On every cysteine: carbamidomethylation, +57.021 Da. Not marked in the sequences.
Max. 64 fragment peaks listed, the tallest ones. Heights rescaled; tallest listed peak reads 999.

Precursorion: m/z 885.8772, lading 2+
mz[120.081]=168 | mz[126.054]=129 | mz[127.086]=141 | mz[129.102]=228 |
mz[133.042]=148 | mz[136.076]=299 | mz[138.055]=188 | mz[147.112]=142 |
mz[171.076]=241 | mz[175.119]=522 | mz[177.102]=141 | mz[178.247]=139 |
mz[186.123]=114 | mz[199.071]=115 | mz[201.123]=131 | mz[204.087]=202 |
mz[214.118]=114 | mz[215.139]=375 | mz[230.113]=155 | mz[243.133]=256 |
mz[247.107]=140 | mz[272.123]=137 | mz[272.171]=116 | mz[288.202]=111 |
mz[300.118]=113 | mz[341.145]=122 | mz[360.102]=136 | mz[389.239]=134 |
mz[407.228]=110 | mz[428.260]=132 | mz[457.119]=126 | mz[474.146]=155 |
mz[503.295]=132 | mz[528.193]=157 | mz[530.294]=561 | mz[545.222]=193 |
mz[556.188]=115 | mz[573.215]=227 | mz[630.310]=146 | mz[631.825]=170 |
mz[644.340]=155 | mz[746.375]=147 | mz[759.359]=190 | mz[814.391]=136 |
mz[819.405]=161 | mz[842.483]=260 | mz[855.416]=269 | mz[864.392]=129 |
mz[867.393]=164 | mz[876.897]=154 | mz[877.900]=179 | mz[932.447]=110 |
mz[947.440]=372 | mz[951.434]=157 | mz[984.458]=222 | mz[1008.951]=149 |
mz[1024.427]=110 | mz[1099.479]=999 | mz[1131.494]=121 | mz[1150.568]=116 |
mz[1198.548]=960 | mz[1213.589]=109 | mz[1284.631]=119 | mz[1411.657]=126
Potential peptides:
1. DN[Deamidated]ENVVN[Deamidated]EYSSELEK - confident
PTMs: deamidation on N2 and deamidation on N7
Calculated mass: 1769.7479 Da
Mass error: -4.6 ppm
Share of listed intensity explained: 34%
Bonds covered: 8 of 14
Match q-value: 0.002
Precursor neutral mass: 1769.740 Da
Fragment annotation:
129.102  y1-H2O
136.076  imm(Y)
147.112  y1
360.102  b3
389.239  y3
457.119  b4-NH3
474.146  b4
545.222  a5
556.188  b5-NH3
573.215  b5
855.416  y7
984.458  y8
1099.479  y9
1198.548  y10
1411.657  y12

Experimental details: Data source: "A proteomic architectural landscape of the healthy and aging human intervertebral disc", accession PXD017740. Material from Homo sapiens was analysed. Sample conditions: material: intervertebral disc; extract: 4M guanidine hydrochloride extract, tryptic peptides; fraction: high pH reversed-phase fraction 2. Digestion was done with trypsin. Data were collected with HCD fragmentation on Orbitrap Fusion Lumos.